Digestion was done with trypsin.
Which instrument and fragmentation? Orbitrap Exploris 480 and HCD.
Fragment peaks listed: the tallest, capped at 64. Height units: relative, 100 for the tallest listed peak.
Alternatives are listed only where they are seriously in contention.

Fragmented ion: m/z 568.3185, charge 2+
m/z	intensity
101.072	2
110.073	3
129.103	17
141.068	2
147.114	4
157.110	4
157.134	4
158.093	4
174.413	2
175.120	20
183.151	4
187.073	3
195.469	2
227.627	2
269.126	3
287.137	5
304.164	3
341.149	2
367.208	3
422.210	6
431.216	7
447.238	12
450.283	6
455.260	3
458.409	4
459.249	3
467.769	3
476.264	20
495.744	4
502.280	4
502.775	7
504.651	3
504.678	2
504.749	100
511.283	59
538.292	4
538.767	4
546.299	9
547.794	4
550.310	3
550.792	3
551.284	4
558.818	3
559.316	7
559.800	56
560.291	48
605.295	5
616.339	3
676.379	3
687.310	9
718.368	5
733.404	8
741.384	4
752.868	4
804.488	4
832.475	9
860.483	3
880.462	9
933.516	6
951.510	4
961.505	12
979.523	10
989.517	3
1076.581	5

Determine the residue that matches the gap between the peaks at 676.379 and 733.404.
The gap comes to 57.025. The residue that fits is glycine (G), residue mass 57.021.

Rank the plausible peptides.
RVTYGVGVER [0.99]

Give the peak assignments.
175.12 y1+
304.16 y2+
559.32 y5+
616.34 y6+
880.46 y8+
979.52 y9+
676.38 b6+
733.40 b7+
367.21 b7++
832.48 b8+
961.51 b9+
157.11 y1-H2O+
158.09 y1-NH3+
287.14 y2-NH3+
502.28 b4-H2O+
560.29 b5-NH3+
933.52 a9+
559.80 p-NH3++

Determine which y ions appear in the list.
y1, y2, y5, y6, y8 and y9.

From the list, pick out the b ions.
b6, b7, b8 and b9.

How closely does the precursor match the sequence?
Since the calculated m/z is 568.3146, the error works out to +6.9 ppm.